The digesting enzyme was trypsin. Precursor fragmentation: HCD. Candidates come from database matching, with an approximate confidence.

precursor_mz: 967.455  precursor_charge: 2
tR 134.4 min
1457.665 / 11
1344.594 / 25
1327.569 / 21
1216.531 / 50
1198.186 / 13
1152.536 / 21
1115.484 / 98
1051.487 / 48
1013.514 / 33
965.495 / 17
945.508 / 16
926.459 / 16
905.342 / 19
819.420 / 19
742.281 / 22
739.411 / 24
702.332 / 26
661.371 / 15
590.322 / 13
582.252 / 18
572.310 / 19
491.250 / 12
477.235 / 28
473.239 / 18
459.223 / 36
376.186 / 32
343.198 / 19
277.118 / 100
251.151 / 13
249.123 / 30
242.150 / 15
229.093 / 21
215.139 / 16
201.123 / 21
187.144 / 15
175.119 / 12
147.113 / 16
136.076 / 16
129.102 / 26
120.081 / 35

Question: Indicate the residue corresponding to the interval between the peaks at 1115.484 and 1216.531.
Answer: The observed gap, 101.047, agrees with the residue mass of threonine (T), 101.048.

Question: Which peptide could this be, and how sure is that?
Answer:
* FEVTLQTPLYC(cam)SM(ox)NSK 0.99

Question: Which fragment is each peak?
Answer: 120.081 imm F, 129.102 y1-18, 136.076 imm Y, 147.113 y1, 187.144 TL-28 internal, 201.123 VT internal, 215.139 TL internal, 242.150 LQ internal, 249.123 a2, 277.118 b2, 343.198 TLQ internal, 376.186 b3, 459.223 b4-18, 477.235 b4, 572.310 b5-18, 582.252 y5, 590.322 b5, 742.281 y6, 819.420 b7, 905.342 y7, 1051.487 y9-64, 1115.484 y9, 1152.536 y10-64, 1216.531 y10, 1327.569 y11-17, 1344.594 y11, 1457.665 y12

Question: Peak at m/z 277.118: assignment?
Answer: The ion at m/z 277.118 is b2, corresponding to the first 2 residues (FE), charge 1+.

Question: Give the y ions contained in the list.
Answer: y1, y5, y6, y7, y9, y10, y11 and y12.

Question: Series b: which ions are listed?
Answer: b2, b3, b4, b5 and b7.